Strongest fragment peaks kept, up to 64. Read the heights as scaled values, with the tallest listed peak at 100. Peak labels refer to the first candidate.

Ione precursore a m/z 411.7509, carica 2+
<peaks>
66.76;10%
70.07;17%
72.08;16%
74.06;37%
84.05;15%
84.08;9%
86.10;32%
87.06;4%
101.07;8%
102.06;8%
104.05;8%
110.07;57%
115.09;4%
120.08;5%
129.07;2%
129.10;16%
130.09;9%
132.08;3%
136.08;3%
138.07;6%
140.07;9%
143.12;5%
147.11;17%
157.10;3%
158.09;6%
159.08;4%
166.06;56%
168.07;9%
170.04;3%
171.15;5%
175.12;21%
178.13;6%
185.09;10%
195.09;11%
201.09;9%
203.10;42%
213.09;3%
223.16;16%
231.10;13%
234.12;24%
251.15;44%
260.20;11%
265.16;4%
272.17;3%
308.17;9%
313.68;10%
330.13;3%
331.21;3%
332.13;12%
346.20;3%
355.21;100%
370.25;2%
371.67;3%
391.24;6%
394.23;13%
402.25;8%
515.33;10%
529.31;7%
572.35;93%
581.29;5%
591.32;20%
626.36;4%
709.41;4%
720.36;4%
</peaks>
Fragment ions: y1 +R at 175.12, y3 +GV at 331.21, y4 +A at 402.25, y5 +L at 515.33, y6 +G at 572.35, y7 +H at 709.41, y7 2+ at 355.21, b2 +IH at 251.15, b3 +G at 308.17, y1-NH3 at 158.09, a2 at 223.16, internal AG-CO at 101.07, internal AG at 129.07, internal GV-CO at 129.10, internal GV at 157.10, internal HG at 195.09, imm V at 72.08, imm L/I at 86.10, imm H at 110.07
Potential peptides:
1) IHGLAGVR, 0.99
Modified residues: none | Chemical formula: C36H63N13O9 | Matched intensity: 50% | Bond coverage: 6 of 7 | Protein match: Histidinol-phosphate aminotransferase (hisC, Q1D556) | Taxon: Myxococcus xanthus | Observed mass: 821.487 Da | Residues the ladder does not order: G6-V7

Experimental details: Sample source (organism): Myxococcus xanthus DK 1622. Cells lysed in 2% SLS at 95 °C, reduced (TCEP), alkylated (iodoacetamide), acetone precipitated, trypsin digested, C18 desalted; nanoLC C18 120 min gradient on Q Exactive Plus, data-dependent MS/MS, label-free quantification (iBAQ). Digestion protease: trypsin.